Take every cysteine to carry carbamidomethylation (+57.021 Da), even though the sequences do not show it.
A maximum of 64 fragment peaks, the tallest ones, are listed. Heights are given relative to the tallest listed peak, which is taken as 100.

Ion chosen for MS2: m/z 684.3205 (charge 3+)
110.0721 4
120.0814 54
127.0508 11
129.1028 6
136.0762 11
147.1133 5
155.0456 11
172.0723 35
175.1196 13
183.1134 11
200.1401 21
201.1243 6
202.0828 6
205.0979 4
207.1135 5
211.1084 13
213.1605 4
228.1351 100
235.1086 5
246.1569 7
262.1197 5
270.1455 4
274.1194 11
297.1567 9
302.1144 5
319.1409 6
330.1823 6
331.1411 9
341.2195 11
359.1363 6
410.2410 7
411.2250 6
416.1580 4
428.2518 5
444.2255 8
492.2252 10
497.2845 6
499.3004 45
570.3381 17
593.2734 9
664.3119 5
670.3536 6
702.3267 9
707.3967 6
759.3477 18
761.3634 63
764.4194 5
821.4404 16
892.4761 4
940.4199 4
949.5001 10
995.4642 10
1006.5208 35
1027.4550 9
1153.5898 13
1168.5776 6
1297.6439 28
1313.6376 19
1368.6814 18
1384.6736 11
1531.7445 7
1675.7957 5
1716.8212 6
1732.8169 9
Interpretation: not identified
Observed mass: 2049.940 Da

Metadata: Material from Mus musculus was analysed. Digestion of the proteins employed trypsin. Instrument used: Q Exactive HF. Multiply charged fragments may be listed at their singly charged m/z, since the data were charge-deconvoluted.